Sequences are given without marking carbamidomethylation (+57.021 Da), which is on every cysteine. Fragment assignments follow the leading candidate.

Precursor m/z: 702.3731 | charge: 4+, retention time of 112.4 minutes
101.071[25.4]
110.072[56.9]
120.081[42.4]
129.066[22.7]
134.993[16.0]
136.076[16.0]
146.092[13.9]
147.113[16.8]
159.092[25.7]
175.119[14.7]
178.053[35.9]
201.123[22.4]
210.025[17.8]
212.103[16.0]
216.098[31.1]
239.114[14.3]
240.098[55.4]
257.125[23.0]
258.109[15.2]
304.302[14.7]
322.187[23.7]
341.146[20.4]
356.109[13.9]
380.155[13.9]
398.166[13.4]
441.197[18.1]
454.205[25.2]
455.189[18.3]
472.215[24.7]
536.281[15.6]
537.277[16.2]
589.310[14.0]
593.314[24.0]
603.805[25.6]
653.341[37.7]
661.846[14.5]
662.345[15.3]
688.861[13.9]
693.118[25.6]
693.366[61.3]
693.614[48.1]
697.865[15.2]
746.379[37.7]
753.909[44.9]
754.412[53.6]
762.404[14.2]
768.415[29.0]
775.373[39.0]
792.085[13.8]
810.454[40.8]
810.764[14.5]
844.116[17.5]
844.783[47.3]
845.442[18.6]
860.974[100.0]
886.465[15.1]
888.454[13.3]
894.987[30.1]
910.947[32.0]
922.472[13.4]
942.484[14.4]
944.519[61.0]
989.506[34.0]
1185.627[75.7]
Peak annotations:
147.11,y1
589.31,y4
775.37,y6
888.45,y7
989.51,y8
1185.63,y10
593.31,y10++
661.85,y11++
753.91,y13++
810.45,y14++
860.97,y15++
536.28,y9-NH3++
322.19,internal LAH
101.07,Imm-Q
110.07,Imm-H
159.09,Imm-W
662.35,y11++ isotope
754.41,y13++ isotope
Peptide: TLEKQEDLKTLLAHPVTLGEQQWK isolated at M+1 60%; alternatively TLEKQ(+0.98)EDLKTLLAHPVTLGEQQWK 30%
A deamidated peptide is hard to tell from a heavier isotope of the unmodified one.
Protein: Ankyrin repeat domain-containing protein 1 (ANKRD1, Q15327); Protein positions: 38-61; Organism: Homo sapiens

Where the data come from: The specimen is from Homo sapiens. The technique used to fragment the peptides was HCD.